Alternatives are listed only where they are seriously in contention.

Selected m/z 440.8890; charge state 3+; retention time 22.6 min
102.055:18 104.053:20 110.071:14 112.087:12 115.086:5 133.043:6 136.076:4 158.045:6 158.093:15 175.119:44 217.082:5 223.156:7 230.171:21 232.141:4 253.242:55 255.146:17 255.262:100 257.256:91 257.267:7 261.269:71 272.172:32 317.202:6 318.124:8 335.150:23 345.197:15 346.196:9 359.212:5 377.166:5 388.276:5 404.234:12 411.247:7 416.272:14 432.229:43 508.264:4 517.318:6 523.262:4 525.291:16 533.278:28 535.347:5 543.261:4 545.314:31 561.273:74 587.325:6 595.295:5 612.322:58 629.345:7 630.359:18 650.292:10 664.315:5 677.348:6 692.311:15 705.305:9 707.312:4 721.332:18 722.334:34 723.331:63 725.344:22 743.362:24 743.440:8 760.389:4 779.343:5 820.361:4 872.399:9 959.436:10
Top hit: [TMT6plex]-DSEMSNRPR, probability 99%
Chemical formula: C49[13C]4H90N17[15N]O19S
Calculated monoisotopic mass: 1319.6455 Da
Mass error: -0.2 ppm
Share of listed intensity explained: 43%
Bonds covered: 7 of 8
Assignments:
102.055 18 imm(E)
104.053 20 imm(M)
110.071 14 ?
112.087 12 imm(R-NH3)
115.086 5 ?
133.043 6 ?
136.076 4 ?
158.045 6 ?
158.093 15 y1-NH3
175.119 44 y1
217.082 5 ?
223.156 7 ?
230.171 21 tag ion
232.141 4 ?
253.242 55 ?
255.146 17 y2-NH3
255.262 100 ?
257.256 91 ?
257.267 7 ?
261.269 71 ?
272.172 32 y2
317.202 6 a1
318.124 8 ?
335.150 23 ?
345.197 15 b1
346.196 9 ?
359.212 5 ?
377.166 5 ?
388.276 5 ?
404.234 12 a2
411.247 7 y3-NH3
416.272 14 ?
432.229 43 b2
508.264 4 ?
517.318 6 ?
523.262 4 ?
525.291 16 y4-NH3
533.278 28 a3
535.347 5 ?
543.261 4 b3-H2O
545.314 31 ?
561.273 74 b3
587.325 6 ?
595.295 5 ?
612.322 58 y5-NH3
629.345 7 y5
630.359 18 ?
650.292 10 ?
664.315 5 a4
677.348 6 ?
692.311 15 b4
705.305 9 ?
707.312 4 ?
721.332 18 ?
722.334 34 ?
723.331 63 ?
725.344 22 ?
743.362 24 y6-NH3
743.440 8 ?
760.389 4 y6
779.343 5 b5
820.361 4 ?
872.399 9 y7-NH3
959.436 10 y8-NH3

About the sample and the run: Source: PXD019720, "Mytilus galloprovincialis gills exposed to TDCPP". The material is from Mytilus galloprovincialis. Conditions of this sample: run type: fraction series; material: gills; mixed conditions: control, solvent control (acetone) and TDCPP 10 µg/L at 7 and 28 days; extract: high pH reversed-phase peptide fraction; fraction: fraction 1. Proteins were subjected to digestion with trypsin. Instrument | LTQ Orbitrap Elite.